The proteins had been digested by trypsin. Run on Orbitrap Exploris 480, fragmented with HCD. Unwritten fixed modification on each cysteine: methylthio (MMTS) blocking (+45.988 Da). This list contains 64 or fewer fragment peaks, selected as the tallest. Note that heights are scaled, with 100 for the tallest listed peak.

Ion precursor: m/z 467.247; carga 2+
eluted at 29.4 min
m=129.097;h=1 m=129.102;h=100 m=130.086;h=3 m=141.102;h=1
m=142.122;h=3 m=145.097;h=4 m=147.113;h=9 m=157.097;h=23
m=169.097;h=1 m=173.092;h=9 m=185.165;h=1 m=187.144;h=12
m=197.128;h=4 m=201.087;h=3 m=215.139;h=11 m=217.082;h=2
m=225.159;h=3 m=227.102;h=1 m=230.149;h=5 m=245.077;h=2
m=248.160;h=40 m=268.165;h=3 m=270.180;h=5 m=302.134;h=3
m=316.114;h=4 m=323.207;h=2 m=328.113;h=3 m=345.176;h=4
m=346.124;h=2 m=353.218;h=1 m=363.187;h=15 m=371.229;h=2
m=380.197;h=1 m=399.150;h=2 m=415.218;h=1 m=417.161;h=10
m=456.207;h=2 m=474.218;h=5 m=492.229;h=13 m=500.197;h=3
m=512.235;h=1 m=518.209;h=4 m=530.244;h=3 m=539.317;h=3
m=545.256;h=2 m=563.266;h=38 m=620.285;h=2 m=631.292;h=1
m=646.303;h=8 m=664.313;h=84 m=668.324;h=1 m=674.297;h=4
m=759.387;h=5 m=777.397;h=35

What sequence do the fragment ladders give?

The precursor is at m/z 467.247, its charge is 2+, and its neutral mass is 932.479 Da.

y ions in order from the C-terminus, measured from water plus a proton (19.018):
y1 147.113: +128.095 = K
y2 248.160: +101.047 = T
y3 363.187: +115.027 = D
y4 492.229: +129.042 = E
y5 563.266: +71.037 = A
y6 664.313: +101.047 = T
y7 777.397: +113.084 = L/I
What is left from the last y ion to MH+: 156.09 = possibly R, or G + V (order not shown)

b series | from N-terminus | start H+ (1.007):
b ion 157.097: +156.090 = possibly R, or G + V (order not shown)
b ion 270.180: +113.083 = L/I
b ion 371.229: +101.049 = T

These singly charged ions give only part of the sequence: {156.090}LTAEDTK. I and L are not distinguished.

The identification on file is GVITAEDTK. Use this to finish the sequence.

- GV: calculated 156.090, observed 156.090
Its calculated mass is 932.481 Da, and the precursor gives 932.479.

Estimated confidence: 99%
Fragment ions:
m/z 147.113: y1 +K
m/z 248.160: y2 +T
m/z 363.187: y3 +D
m/z 492.229: y4 +E
m/z 563.266: y5 +A
m/z 664.313: y6 +T
m/z 777.397: y7 +I
m/z 157.097: b2 +GV
m/z 270.180: b3 +I
m/z 371.229: b4 +T
m/z 130.086: y1-NH3
m/z 230.149: y2-H2O
m/z 345.176: y3-H2O
m/z 474.218: y4-H2O
m/z 545.256: y5-H2O
m/z 646.303: y6-H2O
m/z 759.387: y7-H2O
m/z 380.197: y7-H2O++
m/z 353.218: b4-H2O
m/z 668.324: b7-H2O
m/z 129.102: a2
m/z 145.097: internal-TA-CO
m/z 173.092: internal-TA
m/z 187.144: internal-IT-CO
m/z 197.128: internal-IT-H2O
m/z 201.087: internal-AE
m/z 215.139: internal-IT
m/z 217.082: internal-DT
m/z 245.077: internal-ED
m/z 302.134: internal-TAE
m/z 316.114: internal-AED
m/z 328.113: internal-EDT-H2O
m/z 346.124: internal-EDT
m/z 415.218: internal-ITAE
m/z 417.161: internal-TAED